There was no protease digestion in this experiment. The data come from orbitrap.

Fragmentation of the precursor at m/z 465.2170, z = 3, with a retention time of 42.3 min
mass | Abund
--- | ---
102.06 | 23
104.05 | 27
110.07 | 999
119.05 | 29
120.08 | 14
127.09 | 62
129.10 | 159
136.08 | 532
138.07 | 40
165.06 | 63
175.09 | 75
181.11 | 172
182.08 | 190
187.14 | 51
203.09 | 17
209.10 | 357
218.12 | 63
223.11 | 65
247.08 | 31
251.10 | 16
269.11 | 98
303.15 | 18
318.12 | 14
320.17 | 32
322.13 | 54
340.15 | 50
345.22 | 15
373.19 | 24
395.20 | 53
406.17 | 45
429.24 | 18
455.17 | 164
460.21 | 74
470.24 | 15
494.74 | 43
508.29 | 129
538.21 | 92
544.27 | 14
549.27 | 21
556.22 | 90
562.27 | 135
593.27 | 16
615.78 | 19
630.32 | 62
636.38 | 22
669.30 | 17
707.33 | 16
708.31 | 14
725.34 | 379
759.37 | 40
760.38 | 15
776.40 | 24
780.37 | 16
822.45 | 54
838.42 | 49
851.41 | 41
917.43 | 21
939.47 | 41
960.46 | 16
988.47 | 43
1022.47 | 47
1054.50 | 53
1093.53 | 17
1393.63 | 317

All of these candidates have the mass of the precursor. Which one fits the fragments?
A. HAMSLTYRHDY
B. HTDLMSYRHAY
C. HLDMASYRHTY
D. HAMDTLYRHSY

D, peptide HAMDTLYRHSY. Match counts for b and y ions: 7 for A, 1 for B, 1 for C and 17 for D.

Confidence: high, 99%
Identified fragments: 104.05: immonium M, 110.07: immonium H, 136.08: immonium Y, 175.09: internal AM-CO, 181.11: a2, 182.08: y1, 203.09: internal AM, 209.10: b2, 247.08: internal MD, 251.10: y2-H2O, 269.11: y2, 318.12: internal AMD, 320.17: internal YR, 322.13: b3-H2O, 340.15: b3, 406.17: y3, 455.17: b4, 470.24: y7^2, 494.74: b8^2, 538.21: b5-H2O, 544.27: y4-H2O, 556.22: b5, 562.27: y4, 593.27: y9^2, 669.30: b6, 707.33: y5-H2O, 708.31: y5-NH3, 725.34: y5, 838.42: y6, 939.47: y7, 988.47: b8, 1054.50: y8, 1393.63: precursor
Probable co-eluting peptide: RTDSIGEKLGRY, charge 3, m/z 465.59; its peaks: 373.19: b3, 395.20: y3, 460.21: b4, 508.29: y4, 630.32: b6, 636.38: y5, 759.37: b7, 822.45: y7